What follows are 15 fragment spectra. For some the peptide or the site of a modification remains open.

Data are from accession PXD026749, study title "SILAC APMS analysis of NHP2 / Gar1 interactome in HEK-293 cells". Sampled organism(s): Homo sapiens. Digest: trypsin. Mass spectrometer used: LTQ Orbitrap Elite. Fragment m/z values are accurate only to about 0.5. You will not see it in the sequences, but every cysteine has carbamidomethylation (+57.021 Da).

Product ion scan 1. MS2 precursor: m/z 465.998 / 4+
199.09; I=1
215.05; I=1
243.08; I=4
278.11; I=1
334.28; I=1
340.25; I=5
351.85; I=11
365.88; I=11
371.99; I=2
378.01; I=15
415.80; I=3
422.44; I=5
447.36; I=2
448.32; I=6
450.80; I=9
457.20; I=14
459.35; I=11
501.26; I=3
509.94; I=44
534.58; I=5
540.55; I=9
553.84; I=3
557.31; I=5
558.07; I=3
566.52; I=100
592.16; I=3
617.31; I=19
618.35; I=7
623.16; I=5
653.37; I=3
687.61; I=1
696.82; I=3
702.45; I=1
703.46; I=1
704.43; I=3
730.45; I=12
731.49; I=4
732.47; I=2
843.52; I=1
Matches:
  LEVQFIITGTNHHSEK(+8) 0.90
Cleavages seen: 5 of 15
Fragment annotation: 566.52 (y(10)++) | 509.94 (y(9)++) | 617.31 (b(5)+) | 378.01 (y(10)+++) | 730.45 (b(6)+) | 459.35 (y(8)++) | 365.88 (b(6)++) | 540.55 (y(14)+++) | 618.35 (b(5)+ iso1) | 623.16 (y(11)++) | 557.31 (y(10)-H2O++) | 731.49 (b(6)+ iso1) | 243.08 (b(2)+) | 415.80 (y(11)+++)

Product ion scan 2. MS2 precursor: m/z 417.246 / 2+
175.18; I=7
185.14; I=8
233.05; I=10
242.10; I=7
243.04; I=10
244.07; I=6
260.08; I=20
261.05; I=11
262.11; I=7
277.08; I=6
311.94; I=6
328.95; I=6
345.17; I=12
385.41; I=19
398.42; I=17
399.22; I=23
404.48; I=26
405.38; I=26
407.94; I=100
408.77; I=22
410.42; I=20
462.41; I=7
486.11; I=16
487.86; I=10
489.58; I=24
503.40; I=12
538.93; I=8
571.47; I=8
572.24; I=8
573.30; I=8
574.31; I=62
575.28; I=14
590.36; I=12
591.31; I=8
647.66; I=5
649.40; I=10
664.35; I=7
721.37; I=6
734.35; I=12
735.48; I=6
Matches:
  TTGR(+10)R(+10)GR(+10) 0.85
  other 0.15
Cleavages seen: 2 of 6
Fragment annotation: 574.31 (y(4)+) | 260.08 (b(3)+) | 649.40 (b(6)+) | 175.18 (a(2)+)

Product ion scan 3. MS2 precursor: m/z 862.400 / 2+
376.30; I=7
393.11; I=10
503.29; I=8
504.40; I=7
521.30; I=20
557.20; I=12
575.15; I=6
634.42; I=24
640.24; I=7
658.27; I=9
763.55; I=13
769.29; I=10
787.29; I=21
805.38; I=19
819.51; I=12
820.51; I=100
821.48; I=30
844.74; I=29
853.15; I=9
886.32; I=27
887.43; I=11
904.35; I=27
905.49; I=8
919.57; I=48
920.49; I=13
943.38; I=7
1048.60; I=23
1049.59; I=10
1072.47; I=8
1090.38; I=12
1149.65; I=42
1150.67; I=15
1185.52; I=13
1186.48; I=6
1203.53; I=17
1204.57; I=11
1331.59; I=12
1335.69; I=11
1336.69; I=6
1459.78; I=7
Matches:
  DGTDGETEVGEIQQNK(+4) 0.99
Cleavages seen: 10 of 15
Fragment annotation: 820.51 (y(7)+) | 919.57 (y(8)+) | 1149.65 (y(10)+) | 821.48 (y(7)+ iso1) | 904.35 (b(9)+) | 886.32 (b(9)-H2O+) | 634.42 (y(5)+) | 1048.60 (y(9)+) | 787.29 (b(8)-H2O+) | 521.30 (y(4)+) | 805.38 (b(8)+) | 1203.53 (b(12)+) | 1150.67 (y(10)+ iso1) | 920.49 (y(8)+ iso1) | 1185.52 (b(12)-H2O+) | 763.55 (y(6)+) | 1331.59 (b(13)+) | 1090.38 (b(11)+) | 557.20 (b(6)-H2O+) | 1335.69 (y(12)+) | 887.43 (b(9)-H2O+ iso1) | 1204.57 (b(12)+ iso1) | 1049.59 (y(9)+ iso1) | 658.27 (b(7)-H2O+) | 1072.47 (b(11)-H2O+) | 503.29 (y(4)-H2O+) | 905.49 (b(9)+ iso1) | 376.30 (y(3)-NH3+) | 1459.78 (b(14)+) | 943.38 (b(10)-H2O+) | 1336.69 (y(12)+ iso1) | 1186.48 (b(12)-H2O+ iso1) | 575.15 (b(6)+)

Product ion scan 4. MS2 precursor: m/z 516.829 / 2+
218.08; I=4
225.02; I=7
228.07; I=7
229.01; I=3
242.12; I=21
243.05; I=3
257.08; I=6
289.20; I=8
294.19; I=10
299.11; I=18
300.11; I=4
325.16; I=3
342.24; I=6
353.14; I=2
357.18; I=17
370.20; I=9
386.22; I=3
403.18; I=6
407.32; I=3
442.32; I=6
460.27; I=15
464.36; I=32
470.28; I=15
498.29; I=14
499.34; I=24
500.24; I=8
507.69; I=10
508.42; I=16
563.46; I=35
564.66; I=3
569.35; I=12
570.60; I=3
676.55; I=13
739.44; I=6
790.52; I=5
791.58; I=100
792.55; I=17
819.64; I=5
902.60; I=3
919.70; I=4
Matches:
  IQDIVGILR(+6) 0.99
Cleavages seen: 7 of 8
Fragment annotation: 791.58 (y(7)+) | 563.46 (y(5)+) | 464.36 (y(4)+) | 242.12 (b(2)+) | 357.18 (b(3)+) | 792.55 (y(7)+ iso1) | 460.27 (y(8)++) | 470.28 (b(4)+) | 676.55 (y(6)+) | 569.35 (b(5)+) | 294.19 (y(2)+) | 507.69 (precursor-H2O++) | 225.02 (b(2)-NH3+) | 442.32 (a(4)+) | 739.44 (b(7)+) | 919.70 (y(8)+) | 564.66 (y(5)+ iso1) | 407.32 (y(3)+) | 902.60 (y(8)-NH3+)

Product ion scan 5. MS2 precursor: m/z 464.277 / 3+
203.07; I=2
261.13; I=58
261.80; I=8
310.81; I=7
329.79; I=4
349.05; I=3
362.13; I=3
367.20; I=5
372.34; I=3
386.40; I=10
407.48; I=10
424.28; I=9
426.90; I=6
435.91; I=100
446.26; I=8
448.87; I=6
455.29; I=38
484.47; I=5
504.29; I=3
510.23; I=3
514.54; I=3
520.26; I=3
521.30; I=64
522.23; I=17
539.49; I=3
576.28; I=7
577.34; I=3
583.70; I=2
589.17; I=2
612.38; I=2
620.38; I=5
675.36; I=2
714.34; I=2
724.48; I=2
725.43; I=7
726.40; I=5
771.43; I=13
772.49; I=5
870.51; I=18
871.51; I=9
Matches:
  K(+8)ETPPPLVPPAAR(+10) 0.90
Cleavages seen: 4 of 12
Fragment annotation: 435.91 (b(8)++) | 521.30 (y(5)+) | 261.13 (y(5)++) | 870.51 (b(8)+) | 522.23 (y(5)+ iso1) | 771.43 (b(7)+) | 386.40 (b(7)++) | 407.48 (y(8)-NH3++) | 871.51 (b(8)+ iso1) | 424.28 (y(4)+) | 446.26 (b(4)-H2O+) | 310.81 (y(6)++) | 772.49 (b(7)+ iso1) | 620.38 (y(6)+) | 484.47 (b(9)++) | 329.79 (b(6)++)

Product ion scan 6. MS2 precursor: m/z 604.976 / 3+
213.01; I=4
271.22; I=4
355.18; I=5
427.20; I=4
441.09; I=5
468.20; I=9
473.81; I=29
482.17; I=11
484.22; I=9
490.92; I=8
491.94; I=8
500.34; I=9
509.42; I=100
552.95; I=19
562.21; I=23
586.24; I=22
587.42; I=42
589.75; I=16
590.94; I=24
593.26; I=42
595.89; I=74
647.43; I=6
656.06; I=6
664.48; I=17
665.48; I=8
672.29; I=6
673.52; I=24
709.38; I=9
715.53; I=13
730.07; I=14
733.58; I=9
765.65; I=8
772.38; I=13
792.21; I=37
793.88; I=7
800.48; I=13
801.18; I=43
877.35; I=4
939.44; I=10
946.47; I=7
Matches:
  VIAALLQTM(ox)EDQGNQR(+10) 0.75
  other 0.25
Fragment annotation: 801.18 (y(14)++) | 673.52 (y(11)++) | 552.95 (y(9)++) | 730.07 (y(12)++) | 939.44 (b(9)-H2O+) | 468.20 (b(5)+) | 484.22 (y(4)+) | 709.38 (b(7)+) | 765.65 (y(13)++) | 355.18 (b(4)+) | 213.01 (b(2)+) | 427.20 (y(3)+)

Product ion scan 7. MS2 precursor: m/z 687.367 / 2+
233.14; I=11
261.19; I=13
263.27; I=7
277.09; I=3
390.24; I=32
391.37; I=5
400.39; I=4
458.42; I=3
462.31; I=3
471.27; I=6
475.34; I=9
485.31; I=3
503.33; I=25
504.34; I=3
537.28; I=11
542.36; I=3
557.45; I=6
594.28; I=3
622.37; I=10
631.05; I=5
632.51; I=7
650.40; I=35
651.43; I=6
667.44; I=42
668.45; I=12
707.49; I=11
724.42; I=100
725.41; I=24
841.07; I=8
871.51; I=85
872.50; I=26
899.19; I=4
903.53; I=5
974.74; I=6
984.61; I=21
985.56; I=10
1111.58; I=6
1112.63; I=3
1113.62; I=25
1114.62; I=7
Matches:
  NQFNR(+6)GGGHR(+6)GR(+6) 0.45
  KLNDSIAEELNK 0.10
  other 0.45
Fragment annotation for the first candidate: 390.24 (b(3)+) | 1113.62 (y(10)-H2O+) | 984.61 (y(9)+) | 537.28 (y(4)+) | 985.56 (y(9)+ iso1) | 974.74 (b(9)+) | 391.37 (b(3)+ iso1) | 400.39 (y(3)+) | 594.28 (y(5)+)

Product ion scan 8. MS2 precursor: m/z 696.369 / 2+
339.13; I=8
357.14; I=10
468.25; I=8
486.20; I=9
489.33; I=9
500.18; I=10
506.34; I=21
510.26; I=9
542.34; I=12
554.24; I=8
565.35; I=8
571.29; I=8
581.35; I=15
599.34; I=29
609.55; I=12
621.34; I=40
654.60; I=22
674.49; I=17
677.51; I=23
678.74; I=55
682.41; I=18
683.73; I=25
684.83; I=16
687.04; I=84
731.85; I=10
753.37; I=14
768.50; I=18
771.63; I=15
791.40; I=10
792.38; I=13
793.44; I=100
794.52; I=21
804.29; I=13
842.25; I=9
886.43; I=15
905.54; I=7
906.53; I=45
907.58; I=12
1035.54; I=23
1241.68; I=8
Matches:
  VGAEELTADQNLK(+4) 0.99
Cleavages seen: 6 of 12
Fragment annotation: 793.44 (y(7)+) | 687.04 (precursor-H2O++) | 906.53 (y(8)+) | 621.34 (y(5)+) | 599.34 (b(6)+) | 1035.54 (y(9)+) | 794.52 (y(7)+ iso1) | 506.34 (y(4)+) | 682.41 (b(7)-H2O+) | 581.35 (b(6)-H2O+) | 886.43 (b(9)+) | 753.37 (b(8)-H2O+) | 907.58 (y(8)+ iso1) | 357.14 (b(4)+) | 486.20 (b(5)+) | 489.33 (y(4)-NH3+) | 1241.68 (b(12)+) | 571.29 (a(6)+) | 339.13 (b(4)-H2O+) | 468.25 (b(5)-H2O+)

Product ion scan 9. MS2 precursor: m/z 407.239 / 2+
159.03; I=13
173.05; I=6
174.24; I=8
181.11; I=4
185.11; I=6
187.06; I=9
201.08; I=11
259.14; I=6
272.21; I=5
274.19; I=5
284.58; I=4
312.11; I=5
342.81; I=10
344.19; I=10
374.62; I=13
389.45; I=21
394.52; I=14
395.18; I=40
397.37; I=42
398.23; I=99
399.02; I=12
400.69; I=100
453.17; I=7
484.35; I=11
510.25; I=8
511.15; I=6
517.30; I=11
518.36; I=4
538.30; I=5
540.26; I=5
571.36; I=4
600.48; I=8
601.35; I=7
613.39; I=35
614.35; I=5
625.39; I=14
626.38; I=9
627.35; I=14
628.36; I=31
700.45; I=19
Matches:
  ISESLVR(+10) 0.99
Cleavages seen: 5 of 6
Fragment annotation: 398.23 (precursor-H2O++) | 397.37 (y(3)+) | 613.39 (y(5)+) | 700.45 (y(6)+) | 201.08 (b(2)+) | 484.35 (y(4)+) | 185.11 (y(1)+) | 614.35 (y(5)+ iso1) | 312.11 (b(3)-H2O+)

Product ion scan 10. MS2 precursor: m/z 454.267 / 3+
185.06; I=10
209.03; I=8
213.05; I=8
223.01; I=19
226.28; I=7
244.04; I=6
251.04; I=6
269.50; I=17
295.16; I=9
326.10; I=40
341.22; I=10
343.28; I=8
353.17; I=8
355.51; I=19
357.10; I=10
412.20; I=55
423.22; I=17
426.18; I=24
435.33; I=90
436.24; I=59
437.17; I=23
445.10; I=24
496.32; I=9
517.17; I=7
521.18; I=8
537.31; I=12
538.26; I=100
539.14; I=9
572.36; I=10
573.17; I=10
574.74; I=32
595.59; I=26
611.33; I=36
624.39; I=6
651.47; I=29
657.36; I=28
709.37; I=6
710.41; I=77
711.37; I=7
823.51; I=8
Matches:
  LVAIVDVIDQNR(+6) 0.99
Cleavages seen: 8 of 11
Fragment annotation: 538.26 (y(4)+) | 710.41 (b(7)+) | 412.20 (b(8)++) | 326.10 (y(5)++) | 611.33 (b(6)+) | 574.74 (y(10)++) | 651.47 (y(5)+) | 423.22 (y(3)+) | 185.06 (a(2)+) | 539.14 (y(4)+ iso1) | 295.16 (y(2)+) | 496.32 (b(5)+) | 213.05 (b(2)+) | 823.51 (b(8)+) | 521.18 (y(4)-NH3+) | 711.37 (b(7)+ iso1) | 624.39 (y(11)++)

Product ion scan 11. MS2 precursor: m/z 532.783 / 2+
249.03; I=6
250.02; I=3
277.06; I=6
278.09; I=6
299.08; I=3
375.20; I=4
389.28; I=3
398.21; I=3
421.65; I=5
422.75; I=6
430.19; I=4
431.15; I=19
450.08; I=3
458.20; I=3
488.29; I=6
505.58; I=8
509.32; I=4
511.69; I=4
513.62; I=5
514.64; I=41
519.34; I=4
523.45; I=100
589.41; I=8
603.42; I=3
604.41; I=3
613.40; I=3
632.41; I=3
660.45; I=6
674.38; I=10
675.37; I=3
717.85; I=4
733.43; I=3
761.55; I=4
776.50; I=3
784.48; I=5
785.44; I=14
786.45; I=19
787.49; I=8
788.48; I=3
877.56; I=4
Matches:
  MATEIGSPPR(+6) 0.15
  EM(ox)LERLEK isolated at M+1 0.10
  other 0.75
Fragment annotation for the first candidate: 523.45 (precursor-H2O++) | 375.20 (y(3)+) | 519.34 (y(5)+) | 761.55 (y(7)+) | 603.42 (b(6)+) | 632.41 (y(6)+)

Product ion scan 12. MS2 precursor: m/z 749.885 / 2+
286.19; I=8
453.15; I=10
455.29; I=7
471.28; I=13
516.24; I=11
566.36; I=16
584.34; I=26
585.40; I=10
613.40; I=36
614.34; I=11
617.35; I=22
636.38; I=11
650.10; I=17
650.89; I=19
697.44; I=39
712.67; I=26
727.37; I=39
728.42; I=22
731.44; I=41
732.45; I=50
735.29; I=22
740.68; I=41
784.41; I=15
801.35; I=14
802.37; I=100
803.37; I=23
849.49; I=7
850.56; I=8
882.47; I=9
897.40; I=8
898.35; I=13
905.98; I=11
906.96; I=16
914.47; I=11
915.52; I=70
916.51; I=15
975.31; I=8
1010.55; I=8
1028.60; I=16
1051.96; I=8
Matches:
  EIDLLLGQTDDTR(+10) 0.99
Cleavages seen: 6 of 12
Fragment annotation: 802.37 (y(7)+) | 915.52 (y(8)+) | 740.68 (precursor-H2O++) | 697.44 (b(6)+) | 584.34 (b(5)+) | 803.37 (y(7)+ iso1) | 617.35 (y(5)+) | 566.36 (b(5)-H2O+) | 1028.60 (y(9)+) | 784.41 (y(7)-H2O+) | 916.51 (y(8)+ iso1) | 471.28 (b(4)+) | 516.24 (y(4)+) | 585.40 (b(5)+ iso1) | 882.47 (b(8)+) | 1010.55 (y(9)-H2O+) | 286.19 (y(2)+)

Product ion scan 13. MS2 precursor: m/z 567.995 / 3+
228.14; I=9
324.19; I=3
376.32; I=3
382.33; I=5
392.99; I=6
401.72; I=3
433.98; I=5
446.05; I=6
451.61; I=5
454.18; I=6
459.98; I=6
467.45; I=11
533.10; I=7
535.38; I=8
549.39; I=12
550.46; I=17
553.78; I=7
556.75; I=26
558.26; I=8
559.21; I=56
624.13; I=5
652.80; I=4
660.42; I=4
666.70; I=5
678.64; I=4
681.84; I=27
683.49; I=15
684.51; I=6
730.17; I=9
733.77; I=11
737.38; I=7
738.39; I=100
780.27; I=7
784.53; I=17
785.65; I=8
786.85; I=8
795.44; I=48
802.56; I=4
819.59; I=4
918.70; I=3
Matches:
  INLDK(+8)LNVTDSVINK(+8) 0.99
Cleavages seen: 8 of 14
Fragment annotation: 738.39 (y(13)++) | 559.21 (b(10)-H2O++) | 795.44 (y(14)++) | 681.84 (y(12)++) | 550.46 (y(5)-H2O+) | 784.53 (y(7)+) | 683.49 (y(6)+) | 228.14 (b(2)+) | 785.65 (y(7)+ iso1) | 684.51 (y(6)+ iso1) | 392.99 (y(7)++) | 459.98 (b(8)++) | 382.33 (y(3)+) | 624.13 (y(11)++) | 802.56 (b(7)-NH3+) | 819.59 (b(7)+) | 324.19 (b(3)-NH3+) | 918.70 (b(8)+)

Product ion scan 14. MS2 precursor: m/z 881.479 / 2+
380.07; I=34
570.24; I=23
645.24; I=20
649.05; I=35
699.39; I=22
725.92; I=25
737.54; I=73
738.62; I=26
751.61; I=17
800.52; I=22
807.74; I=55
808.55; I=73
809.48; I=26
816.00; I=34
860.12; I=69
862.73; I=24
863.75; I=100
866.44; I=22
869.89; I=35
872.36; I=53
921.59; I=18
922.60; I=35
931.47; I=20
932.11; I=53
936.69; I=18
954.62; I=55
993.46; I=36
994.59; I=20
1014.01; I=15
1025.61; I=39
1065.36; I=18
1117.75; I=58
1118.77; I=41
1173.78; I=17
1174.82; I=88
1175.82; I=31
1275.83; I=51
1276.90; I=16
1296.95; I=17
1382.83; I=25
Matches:
  EEEVTGPVIAPLFPQK(+8) 0.90
Cleavages seen: 7 of 15
Fragment annotation: 1174.82 (y(11)+) | 737.54 (y(6)+) | 808.55 (y(7)+) | 1117.75 (y(10)+) | 954.62 (b(9)+) | 872.36 (precursor-H2O++) | 1275.83 (y(12)+) | 1118.77 (y(10)+ iso1) | 1025.61 (b(10)+) | 1175.82 (y(11)+ iso1) | 738.62 (y(6)+ iso1) | 809.48 (y(7)+ iso1) | 1382.83 (b(13)+) | 570.24 (b(5)-H2O+) | 645.24 (b(6)+) | 921.59 (y(8)+) | 936.69 (b(9)-H2O+) | 1276.90 (y(12)+ iso1)

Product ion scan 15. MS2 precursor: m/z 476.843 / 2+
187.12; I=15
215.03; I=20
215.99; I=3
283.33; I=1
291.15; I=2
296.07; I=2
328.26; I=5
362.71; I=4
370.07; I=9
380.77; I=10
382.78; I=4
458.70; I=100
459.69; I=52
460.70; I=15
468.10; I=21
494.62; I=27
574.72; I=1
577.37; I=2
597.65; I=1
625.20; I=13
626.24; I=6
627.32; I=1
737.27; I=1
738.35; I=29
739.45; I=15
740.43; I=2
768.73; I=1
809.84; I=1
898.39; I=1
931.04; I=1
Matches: unassigned